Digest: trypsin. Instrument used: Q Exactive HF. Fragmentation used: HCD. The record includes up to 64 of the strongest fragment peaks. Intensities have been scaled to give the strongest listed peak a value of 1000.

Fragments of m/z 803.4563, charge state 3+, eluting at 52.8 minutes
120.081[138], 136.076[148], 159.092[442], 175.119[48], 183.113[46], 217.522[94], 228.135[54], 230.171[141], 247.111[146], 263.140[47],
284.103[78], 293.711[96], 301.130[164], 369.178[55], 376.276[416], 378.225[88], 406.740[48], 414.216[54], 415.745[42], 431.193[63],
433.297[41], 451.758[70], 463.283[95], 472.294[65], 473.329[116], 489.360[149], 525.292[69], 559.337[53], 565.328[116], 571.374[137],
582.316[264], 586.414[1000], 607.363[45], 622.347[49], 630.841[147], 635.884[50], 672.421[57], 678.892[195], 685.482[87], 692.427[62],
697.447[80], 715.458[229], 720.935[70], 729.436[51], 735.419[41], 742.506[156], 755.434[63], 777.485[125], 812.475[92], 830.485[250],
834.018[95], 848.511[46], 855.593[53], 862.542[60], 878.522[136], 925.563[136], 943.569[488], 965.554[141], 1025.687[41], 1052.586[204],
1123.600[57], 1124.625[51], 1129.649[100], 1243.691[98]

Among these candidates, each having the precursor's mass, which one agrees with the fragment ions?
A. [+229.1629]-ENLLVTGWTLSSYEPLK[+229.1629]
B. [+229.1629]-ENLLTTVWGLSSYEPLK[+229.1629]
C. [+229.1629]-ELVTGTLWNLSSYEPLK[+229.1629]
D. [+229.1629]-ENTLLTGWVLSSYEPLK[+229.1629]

Best fit: C
The b and y ions that match come to 9 for A, 9 for B, 15 for C and 9 for D.

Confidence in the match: 0.99
Peak assignments: immonium Y = 136.076, immonium W = 159.092, int NL = 228.135, intact tag = 230.171, y3++ = 293.711, int WN = 301.130, y1 = 376.276, int LWN = 414.216, b2 = 472.294, y2 = 489.360, y3 = 586.414, b4 = 672.421, y4-H2O = 697.447, y4 = 715.458, b5 = 729.436, b6-H2O = 812.475, b6 = 830.485, y5 = 878.522, b7-H2O = 925.563, b7 = 943.569, y6 = 965.554, y7 = 1052.586, b8 = 1129.649, b9 = 1243.691